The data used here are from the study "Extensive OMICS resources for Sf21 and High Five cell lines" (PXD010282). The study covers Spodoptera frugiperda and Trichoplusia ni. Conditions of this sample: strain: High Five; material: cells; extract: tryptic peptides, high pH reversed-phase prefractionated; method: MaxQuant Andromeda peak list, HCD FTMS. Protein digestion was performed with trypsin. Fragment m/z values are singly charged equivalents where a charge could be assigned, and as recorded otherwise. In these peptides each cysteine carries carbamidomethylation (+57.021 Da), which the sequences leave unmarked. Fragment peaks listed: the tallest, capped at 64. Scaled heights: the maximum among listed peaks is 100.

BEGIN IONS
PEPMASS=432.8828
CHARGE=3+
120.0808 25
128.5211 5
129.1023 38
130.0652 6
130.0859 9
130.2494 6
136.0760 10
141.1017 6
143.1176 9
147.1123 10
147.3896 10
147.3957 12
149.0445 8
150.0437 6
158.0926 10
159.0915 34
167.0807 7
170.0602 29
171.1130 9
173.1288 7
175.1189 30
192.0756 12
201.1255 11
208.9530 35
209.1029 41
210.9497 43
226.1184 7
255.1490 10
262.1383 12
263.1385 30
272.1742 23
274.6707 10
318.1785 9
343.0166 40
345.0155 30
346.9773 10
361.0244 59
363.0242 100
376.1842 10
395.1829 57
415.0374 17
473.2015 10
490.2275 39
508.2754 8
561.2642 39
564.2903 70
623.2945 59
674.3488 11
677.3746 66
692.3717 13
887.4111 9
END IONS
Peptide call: AHWIDLANNDK (confidence 0.99)
Mods: none
Cleavages seen: 8 of 10
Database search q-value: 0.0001
From protein: Phosphodiesterase (LOC113491895, A0A7E5V9E7)
Species: Trichoplusia ni
Order not fixed by the main ion series: A1-H2, I4-D5
Identified fragments:
y1+ 147.1123
y2+ 262.1383
y3+ 376.1842
y4+ 490.2275
y5+ 561.2642
y6+ 674.3488
b2+ 209.1029
b3+ 395.1829
b5+ 623.2945
y1-H2O+ 129.1023
y1-NH3+ 130.0859
y4-NH3+ 473.2015
immonium W 159.0915